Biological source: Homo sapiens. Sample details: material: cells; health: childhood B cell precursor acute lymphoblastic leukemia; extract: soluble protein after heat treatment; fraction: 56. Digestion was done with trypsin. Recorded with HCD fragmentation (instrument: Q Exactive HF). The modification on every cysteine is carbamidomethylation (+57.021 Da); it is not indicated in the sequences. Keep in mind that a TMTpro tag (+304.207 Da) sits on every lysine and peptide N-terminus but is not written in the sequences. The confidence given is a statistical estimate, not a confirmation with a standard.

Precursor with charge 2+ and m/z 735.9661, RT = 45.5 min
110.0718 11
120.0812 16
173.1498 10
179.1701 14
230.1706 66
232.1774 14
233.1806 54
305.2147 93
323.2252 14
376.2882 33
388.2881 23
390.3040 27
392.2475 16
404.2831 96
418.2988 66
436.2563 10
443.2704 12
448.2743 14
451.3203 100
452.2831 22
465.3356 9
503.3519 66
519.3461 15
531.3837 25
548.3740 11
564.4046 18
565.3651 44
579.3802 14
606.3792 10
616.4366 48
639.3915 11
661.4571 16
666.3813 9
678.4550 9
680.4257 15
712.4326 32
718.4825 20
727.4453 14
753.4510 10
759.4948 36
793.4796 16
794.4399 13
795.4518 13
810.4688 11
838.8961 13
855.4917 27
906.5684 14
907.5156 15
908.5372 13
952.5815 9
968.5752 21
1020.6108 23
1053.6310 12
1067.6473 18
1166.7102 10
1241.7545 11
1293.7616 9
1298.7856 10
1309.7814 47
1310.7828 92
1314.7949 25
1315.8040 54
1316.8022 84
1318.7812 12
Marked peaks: {"y1+ +K": 451.3203, "y2+ +L": 564.4046, "y3+ +P": 661.4571, "y4+ +G": 718.4825, "y6+ +SF": 952.5815, "y7+ +T": 1053.6310, "b1+ +L": 418.2988, "b2+ +T": 519.3461, "b3+ +S": 606.3792, "b4+ +F": 753.4510, "b5+ +G": 810.4688, "b6+ +P": 907.5156, "b7+ +L": 1020.6108, "a1+": 390.3040, "precursor-NH3++": 727.4453, "immonium F": 120.0812, "intact tag": 305.2147}
Proposed sequence: LTSFGPLK
Match probability: 99%
Also possible: n/a
Modified residues: only the fixed ones
Chemical formula: C57[13C]14H117N11[15N]4O17
Error: +5.0 ppm
Explained intensity: 28%
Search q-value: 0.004
Precursor neutral mass: 1469.918 Da